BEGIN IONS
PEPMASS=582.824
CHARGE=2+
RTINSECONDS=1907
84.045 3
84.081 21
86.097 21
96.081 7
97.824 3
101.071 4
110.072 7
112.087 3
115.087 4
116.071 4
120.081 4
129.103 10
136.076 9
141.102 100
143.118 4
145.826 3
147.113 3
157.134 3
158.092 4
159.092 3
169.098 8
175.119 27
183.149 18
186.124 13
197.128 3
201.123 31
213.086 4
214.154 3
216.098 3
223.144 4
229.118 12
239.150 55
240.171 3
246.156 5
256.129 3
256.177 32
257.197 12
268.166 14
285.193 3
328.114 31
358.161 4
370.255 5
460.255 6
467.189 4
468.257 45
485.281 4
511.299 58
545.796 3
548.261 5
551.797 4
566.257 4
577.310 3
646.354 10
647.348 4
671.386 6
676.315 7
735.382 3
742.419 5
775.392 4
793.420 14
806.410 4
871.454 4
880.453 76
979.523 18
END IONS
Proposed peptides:
1) K(+57.02)VSFSVGVER - 75%
2) (+57.02)-KVSFSVGVER - 15%
The doubt is over which residue is modified.
Source protein: Large ribosomal subunit protein bL19 (rplS, A0ABY6ICF9)
What each peak is (best match): 880.453: y8; 175.119: y1; 979.523: y9; 268.166: b2-NH3; 793.420: y7; 257.197: a2; 646.354: y6; 460.255: y4; 120.081: immonium F; 158.092: y1-NH3; 84.045: immonium E-H2O; 112.087: immonium R-NH3; 285.193: b2

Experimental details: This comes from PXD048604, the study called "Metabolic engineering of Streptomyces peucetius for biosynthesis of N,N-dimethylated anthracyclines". Organism: Streptomyces peucetius subsp. caesius. The protease used was trypsin. Instrument: Q Exactive HF (fragmentation by HCD).